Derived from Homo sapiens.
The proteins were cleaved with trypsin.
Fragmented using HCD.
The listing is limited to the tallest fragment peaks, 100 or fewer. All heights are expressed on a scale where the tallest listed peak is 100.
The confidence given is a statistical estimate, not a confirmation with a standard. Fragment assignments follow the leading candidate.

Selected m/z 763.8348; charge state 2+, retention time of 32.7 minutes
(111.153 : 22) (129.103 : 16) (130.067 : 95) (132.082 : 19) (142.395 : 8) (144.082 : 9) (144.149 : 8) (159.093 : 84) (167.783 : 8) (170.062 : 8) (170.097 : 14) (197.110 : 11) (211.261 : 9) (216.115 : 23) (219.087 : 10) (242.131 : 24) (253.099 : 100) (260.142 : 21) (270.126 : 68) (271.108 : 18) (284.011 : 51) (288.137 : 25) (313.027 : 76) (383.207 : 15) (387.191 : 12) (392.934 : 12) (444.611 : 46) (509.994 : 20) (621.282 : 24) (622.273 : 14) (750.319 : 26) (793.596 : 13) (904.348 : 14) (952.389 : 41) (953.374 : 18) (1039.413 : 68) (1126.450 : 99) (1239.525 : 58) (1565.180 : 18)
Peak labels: 621.282 = y(5), 750.319 = y(6) +E, 952.389 = y(8) +SD, 1039.413 = y(9) +S, 1126.450 = y(10) +S, 1239.525 = y(11) +I, 288.137 = b(2) +WT, 129.103 = y(1)-H2O, 387.191 = y(3)-H2O, 270.126 = b(2)-H2O, 383.207 = b(3)-H2O, 260.142 = a(2), 159.093 = W immonium
Likeliest peptide: WTISSSDESEEEK 0.99
Modified residues: none
Monoisotopic mass: 1525.6420 Da
Mass error: +8.5 ppm
Protein: Tyrosyl-DNA phosphodiesterase 1 (TDP1, Q9NUW8)